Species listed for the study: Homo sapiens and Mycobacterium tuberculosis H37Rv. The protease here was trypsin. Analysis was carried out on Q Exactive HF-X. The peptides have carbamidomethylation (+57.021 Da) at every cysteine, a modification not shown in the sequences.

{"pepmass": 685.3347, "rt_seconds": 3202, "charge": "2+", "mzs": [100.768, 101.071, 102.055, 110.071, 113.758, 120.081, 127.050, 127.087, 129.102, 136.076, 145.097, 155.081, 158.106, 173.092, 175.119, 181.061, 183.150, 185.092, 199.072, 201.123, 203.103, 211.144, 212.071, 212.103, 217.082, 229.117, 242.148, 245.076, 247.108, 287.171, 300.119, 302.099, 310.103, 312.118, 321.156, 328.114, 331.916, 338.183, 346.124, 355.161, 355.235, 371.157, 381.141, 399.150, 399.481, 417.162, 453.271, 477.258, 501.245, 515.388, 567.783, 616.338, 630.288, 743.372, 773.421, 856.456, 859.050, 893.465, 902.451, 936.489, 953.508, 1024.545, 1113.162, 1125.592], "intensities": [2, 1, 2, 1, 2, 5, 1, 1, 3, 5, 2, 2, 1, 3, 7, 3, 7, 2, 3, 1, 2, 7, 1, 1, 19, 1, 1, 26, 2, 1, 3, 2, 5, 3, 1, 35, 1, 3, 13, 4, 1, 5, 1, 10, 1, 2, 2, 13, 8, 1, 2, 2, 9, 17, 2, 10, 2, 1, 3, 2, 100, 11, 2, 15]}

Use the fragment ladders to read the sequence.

The precursor is at m/z 685.3347, its charge is 2+, and its neutral mass is 1368.655 Da.

The y series goes from the C-terminus, and its starting value is water plus a proton (19.018):
y1 175.119: +156.101 = R
y2 338.183: +163.064 = Y
y3 501.245: +163.062 = Y
y4 630.288: +129.043 = E
y5 743.372: +113.084 = L/I
y6 856.456: +113.084 = L/I
y7 953.508: +97.052 = P
y8 1024.545: +71.037 = A
y9 1125.592: +101.047 = T
The last y ion falls 244.07 short of MH+, which corresponds to a gap that may be D + E, or M(+15.99) + P (this step gives no order)

b series, N-terminal residue first, counted from a proton (1.007):
b2 245.076: +244.069 = a gap that may be D + E, or M(+15.99) + P (this step gives no order)
b3 346.124: +101.048 = T
b4 417.162: +71.038 = A

That gives <244.069>TAPLLEYYR; these steps do not settle the rest. Mass does not tell L from I, so L stands for either.

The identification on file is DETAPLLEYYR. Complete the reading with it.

244.069: DE, 244.070 by calculation
Calculated mass 1368.656 Da; observed 1368.655 Da.

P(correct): 99%
Assigned peaks:
953.51 y7
328.11 b3-H2O
245.08 b2
217.08 a2
743.37 y5
1125.59 y9
346.12 b3
477.26 y7++
1024.55 y8
399.15 b4-H2O
856.46 y6
630.29 y4
501.25 y3
183.15 int. PL-CO
175.12 y1
211.14 int. PL
136.08 Y immonium
173.09 int. TA
338.18 y2
145.10 int. TA-CO
155.08 int. TA-H2O
453.27 int. PLLE
936.49 y7-NH3
102.06 E immonium
417.16 b4
616.34 int. PLLEY
321.16 y2-NH3